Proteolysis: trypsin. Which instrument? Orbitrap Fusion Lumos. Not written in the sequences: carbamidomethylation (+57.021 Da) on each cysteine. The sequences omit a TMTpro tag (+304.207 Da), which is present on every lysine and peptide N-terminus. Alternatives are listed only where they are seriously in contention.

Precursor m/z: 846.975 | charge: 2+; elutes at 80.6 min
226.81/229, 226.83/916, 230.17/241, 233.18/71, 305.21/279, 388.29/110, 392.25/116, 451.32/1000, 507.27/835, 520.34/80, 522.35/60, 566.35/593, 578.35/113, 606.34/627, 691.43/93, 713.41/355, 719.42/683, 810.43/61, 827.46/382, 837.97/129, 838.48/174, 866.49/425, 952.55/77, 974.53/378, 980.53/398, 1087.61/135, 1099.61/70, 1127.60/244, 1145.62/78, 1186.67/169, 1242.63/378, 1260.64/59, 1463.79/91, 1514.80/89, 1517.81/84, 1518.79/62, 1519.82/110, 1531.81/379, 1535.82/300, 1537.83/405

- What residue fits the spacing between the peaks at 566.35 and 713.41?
  For a gap of 147.06, the match is phenylalanine (F), with residue mass 147.07.

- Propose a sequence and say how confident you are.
  SDVLFNFN[+0.9840]K (confident)

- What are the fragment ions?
  tag ion at 305.21, b1 at 392.25, y1 at 451.32, b2 at 507.27, y2 at 566.35, a3 at 578.35, b3 at 606.34, a4 at 691.43, y3 at 713.41, b4 at 719.42, y4-NH3 at 810.43, y4 at 827.46, prec-H2O++ at 837.97, b5 at 866.49, a6 at 952.55, y5 at 974.53, b6 at 980.53, y6 at 1087.61, a7 at 1099.61, b7 at 1127.60, y7 at 1186.67, b8 at 1242.63

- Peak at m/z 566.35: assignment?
  Peak m/z 566.35 -> y2: the last 2 residues (NK), charge 1+.